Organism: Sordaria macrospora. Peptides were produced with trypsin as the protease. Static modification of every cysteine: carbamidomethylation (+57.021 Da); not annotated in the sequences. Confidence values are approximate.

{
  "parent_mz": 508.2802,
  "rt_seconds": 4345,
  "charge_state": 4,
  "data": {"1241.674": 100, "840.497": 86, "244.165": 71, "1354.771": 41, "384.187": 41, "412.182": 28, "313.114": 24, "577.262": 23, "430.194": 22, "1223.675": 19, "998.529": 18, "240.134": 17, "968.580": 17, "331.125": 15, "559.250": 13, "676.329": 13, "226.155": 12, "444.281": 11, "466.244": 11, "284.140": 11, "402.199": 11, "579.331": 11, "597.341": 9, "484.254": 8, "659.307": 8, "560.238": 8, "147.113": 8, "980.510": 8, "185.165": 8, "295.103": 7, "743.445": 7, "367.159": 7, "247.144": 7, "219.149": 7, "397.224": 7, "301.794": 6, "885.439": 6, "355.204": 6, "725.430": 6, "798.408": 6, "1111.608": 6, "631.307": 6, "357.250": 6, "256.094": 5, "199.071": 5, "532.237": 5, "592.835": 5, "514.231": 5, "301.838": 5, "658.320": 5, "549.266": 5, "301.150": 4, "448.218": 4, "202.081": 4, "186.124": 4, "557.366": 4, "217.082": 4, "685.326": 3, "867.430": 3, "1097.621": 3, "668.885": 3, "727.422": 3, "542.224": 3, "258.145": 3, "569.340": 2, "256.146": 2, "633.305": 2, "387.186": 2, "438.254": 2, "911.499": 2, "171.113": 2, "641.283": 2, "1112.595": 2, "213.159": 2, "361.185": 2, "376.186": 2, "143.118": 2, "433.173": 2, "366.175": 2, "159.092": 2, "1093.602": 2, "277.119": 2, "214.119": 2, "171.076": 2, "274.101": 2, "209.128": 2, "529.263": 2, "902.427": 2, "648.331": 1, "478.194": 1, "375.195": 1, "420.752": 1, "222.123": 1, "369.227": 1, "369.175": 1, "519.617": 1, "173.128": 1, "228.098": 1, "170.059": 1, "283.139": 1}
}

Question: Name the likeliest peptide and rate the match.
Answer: ESNVFVIGSEKPWISLPK, 99%

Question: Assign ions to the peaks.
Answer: int(IG-CO) at 143.118 | y1 at 147.113 | imm W at 159.092 | int(IG) at 171.113 | int(VI-CO) at 185.165 | int(NV-CO) at 186.124 | b2-H2O at 199.071 | int(SN) at 202.081 | int(VI) at 213.159 | int(NV) at 214.119 | b2 at 217.082 | int(VF-CO) at 219.149 | y2-H2O at 226.155 | int(EK-H2O) at 240.134 | y2 at 244.165 | int(VF) at 247.144 | int(GSE-H2O) at 256.094 | int(PW-CO) at 256.146 | int(EK) at 258.145 | int(GSE) at 274.101 | int(SNV-H2O) at 283.139 | int(PW) at 284.140 | int(SNV) at 301.150 | b3-H2O at 313.114 | b3 at 331.125 | y3 at 357.250 | int(NVF) at 361.185 | int(IGSE) at 387.186 | int(PWI) at 397.224 | a4 at 402.199 | b4-H2O at 412.182 | y7(2+) at 420.752 | b4 at 430.194 | y4 at 444.281 | int(SNVF) at 448.218 | int(PWIS) at 484.254 | a5 at 549.266 | y5 at 557.366 | b5-H2O at 559.250 | b5-NH3 at 560.238 | b5 at 577.262 | y10(2+) at 592.835 | int(PWISL) at 597.341 | a6 at 648.331 | b6-H2O at 658.320 | b6-NH3 at 659.307 | y12-H2O(2+) at 668.885 | b6 at 676.329 | y6-H2O at 725.430 | y13(2+) at 727.422 | y6 at 743.445 | y7 at 840.497 | y11-H2O at 1223.675 | y12 at 1354.771

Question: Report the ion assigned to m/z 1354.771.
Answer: The identity of the m/z 1354.771 peak is y12: the last 12 residues (IGSEKPWISLPK), charge 1+.